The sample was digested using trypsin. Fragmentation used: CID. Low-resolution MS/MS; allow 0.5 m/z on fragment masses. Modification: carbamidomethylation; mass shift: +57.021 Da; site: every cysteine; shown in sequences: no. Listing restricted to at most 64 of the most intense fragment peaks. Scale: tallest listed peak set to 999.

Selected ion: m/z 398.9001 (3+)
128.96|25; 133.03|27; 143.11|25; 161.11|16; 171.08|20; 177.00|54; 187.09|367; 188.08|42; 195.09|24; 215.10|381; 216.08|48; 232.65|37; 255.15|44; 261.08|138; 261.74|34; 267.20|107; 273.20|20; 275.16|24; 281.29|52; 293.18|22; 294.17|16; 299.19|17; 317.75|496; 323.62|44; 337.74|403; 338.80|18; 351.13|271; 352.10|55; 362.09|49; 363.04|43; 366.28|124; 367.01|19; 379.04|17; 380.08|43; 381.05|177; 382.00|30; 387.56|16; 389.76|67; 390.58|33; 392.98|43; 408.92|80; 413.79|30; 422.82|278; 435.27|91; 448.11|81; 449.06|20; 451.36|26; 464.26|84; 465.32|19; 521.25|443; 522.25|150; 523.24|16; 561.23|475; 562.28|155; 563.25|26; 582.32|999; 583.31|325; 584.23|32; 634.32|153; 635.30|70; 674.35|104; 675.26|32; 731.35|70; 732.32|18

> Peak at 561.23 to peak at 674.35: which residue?
Taking the difference yields 113.12, in agreement with leucine or isoleucine (L/I), residue mass 113.08.

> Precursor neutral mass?
1193.678 Da, the result of (m/z minus 1.00728) times 3.

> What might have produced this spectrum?
KFDGILGLGFK
Chance of being right: 0.99

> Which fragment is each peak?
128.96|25 unknown; 133.03|27 unknown; 143.11|25 unknown; 161.11|16 unknown; 171.08|20 unknown; 177.00|54 unknown; 187.09|367 unknown; 188.08|42 unknown; 195.09|24 unknown; 215.10|381 unknown; 216.08|48 unknown; 232.65|37 unknown; 255.15|44 unknown; 261.08|138 y5++; 261.74|34 unknown; 267.20|107 unknown; 273.20|20 unknown; 275.16|24 unknown; 281.29|52 b5++; 293.18|22 unknown; 294.17|16 unknown; 299.19|17 unknown; 317.75|496 y6++; 323.62|44 unknown; 337.74|403 b6++; 338.80|18 unknown; 351.13|271 y3+; 352.10|55 y3+ isotope; 362.09|49 unknown; 363.04|43 unknown; 366.28|124 b7++; 367.01|19 unknown; 379.04|17 unknown; 380.08|43 unknown; 381.05|177 unknown; 382.00|30 unknown; 387.56|16 unknown; 389.76|67 unknown; 390.58|33 unknown; 392.98|43 unknown; 408.92|80 unknown; 413.79|30 unknown; 422.82|278 b8++; 435.27|91 unknown; 448.11|81 b4+; 449.06|20 b4+ isotope; 451.36|26 unknown; 464.26|84 y4+; 465.32|19 y4+ isotope; 521.25|443 y5+; 522.25|150 y5+ isotope; 523.24|16 unknown; 561.23|475 b5+; 562.28|155 b5+ isotope; 563.25|26 unknown; 582.32|999 unknown; 583.31|325 unknown; 584.23|32 unknown; 634.32|153 y6+; 635.30|70 y6+ isotope; 674.35|104 b6+; 675.26|32 b6+ isotope; 731.35|70 b7+; 732.32|18 b7+ isotope

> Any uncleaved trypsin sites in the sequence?
Uncut after K1; total 1.